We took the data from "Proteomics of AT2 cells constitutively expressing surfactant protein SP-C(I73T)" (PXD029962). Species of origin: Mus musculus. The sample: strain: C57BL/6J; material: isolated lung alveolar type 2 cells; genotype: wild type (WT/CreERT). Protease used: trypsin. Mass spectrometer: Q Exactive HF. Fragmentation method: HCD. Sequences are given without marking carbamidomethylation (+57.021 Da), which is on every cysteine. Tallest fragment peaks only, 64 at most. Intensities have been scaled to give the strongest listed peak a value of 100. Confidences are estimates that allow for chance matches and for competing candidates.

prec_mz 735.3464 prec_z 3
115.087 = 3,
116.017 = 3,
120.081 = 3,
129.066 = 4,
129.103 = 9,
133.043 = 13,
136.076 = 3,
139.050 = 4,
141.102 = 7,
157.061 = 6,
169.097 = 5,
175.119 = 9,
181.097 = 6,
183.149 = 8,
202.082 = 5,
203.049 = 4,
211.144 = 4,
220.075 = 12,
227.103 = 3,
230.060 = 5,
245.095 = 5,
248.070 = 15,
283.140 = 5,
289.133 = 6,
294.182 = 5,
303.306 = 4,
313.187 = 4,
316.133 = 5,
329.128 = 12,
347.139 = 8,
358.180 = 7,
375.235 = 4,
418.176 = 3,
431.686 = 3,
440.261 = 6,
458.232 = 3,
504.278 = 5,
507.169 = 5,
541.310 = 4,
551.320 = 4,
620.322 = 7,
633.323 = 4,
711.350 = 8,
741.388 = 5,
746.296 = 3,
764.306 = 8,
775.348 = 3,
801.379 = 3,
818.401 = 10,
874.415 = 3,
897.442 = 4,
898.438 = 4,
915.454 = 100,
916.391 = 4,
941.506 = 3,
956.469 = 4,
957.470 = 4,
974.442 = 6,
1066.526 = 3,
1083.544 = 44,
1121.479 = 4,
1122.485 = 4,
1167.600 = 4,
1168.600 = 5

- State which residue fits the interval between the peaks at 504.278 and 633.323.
  The gap equals 129.045 and corresponds to glutamate (E), which has a residue mass of 129.043.

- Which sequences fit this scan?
  CSVCKEPIM[Oxidation]PAPGQEETVR
Match probability: 0.99

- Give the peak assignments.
  y1 = 175.119 | y3 = 375.235 | y4 = 504.278 | y5 = 633.323 | y7 = 818.401 | y8 = 915.454 | y8^2 = 458.232 | y10 = 1083.544 | b2 = 248.070 | b3 = 347.139 | b4 = 507.169 | b6 = 764.306 | b8 = 974.442 | b9 = 1121.479 | y7-NH3 = 801.379 | y8-H2O = 897.442 | y10-NH3 = 1066.526 | b2-H2O = 230.060 | b3-H2O = 329.128 | b6-H2O = 746.296 | a1 = 133.043 | a2 = 220.075 | PA-CO internal = 141.102 | PA internal = 169.097 | PI-CO internal = 183.149 | PI internal = 211.144 | EP internal = 227.103 | M[Oxidation]P internal = 245.095 | PGQ internal = 283.140 | CK internal = 289.133 | M[Oxidation]PA internal = 316.133 | PIM[Oxidation] internal = 358.180 | CKE internal = 418.176 | b9+i = 1122.485

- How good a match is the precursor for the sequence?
  The computed m/z is 735.3430; the error is therefore +4.6 ppm.

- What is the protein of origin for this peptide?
  Lipoma-preferred partner homolog (Lpp, Q8BFW7), residues 537 to 555.